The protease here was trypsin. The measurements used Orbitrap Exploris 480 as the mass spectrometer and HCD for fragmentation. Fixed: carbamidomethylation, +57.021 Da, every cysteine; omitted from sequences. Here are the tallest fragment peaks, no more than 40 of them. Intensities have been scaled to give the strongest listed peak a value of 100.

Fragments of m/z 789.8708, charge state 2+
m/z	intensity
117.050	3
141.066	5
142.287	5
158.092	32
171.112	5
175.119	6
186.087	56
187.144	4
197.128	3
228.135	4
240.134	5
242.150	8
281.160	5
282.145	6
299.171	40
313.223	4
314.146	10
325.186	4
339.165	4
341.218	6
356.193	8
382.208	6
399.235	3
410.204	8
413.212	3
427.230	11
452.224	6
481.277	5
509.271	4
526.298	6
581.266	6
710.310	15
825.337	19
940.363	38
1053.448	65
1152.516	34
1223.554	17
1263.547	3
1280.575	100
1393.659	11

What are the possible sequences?
NAIGAVLDDEEYNR, 0.99

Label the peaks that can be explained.
a2: 158.092
int. IG: 171.112
y1: 175.119
b2: 186.087
int. GAV: 228.135
int. AIG: 242.150
b3-H2O: 281.160
b3-NH3: 282.145
b3: 299.171
b4-NH3: 339.165
int. IGAV: 341.218
b4: 356.193
a5: 399.235
b5-NH3: 410.204
b5: 427.230
y3: 452.224
b6-NH3: 509.271
b6: 526.298
y4: 581.266
y5: 710.310
y6: 825.337
y7: 940.363
y8: 1053.448
y9: 1152.516
y10: 1223.554
y11-NH3: 1263.547
y11: 1280.575
y12: 1393.659

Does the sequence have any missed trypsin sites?
No, none.

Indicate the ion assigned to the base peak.
m/z 1280.575 is labelled y11, which refers to the last 11 residues (GAVLDDEEYNR), charge 1+.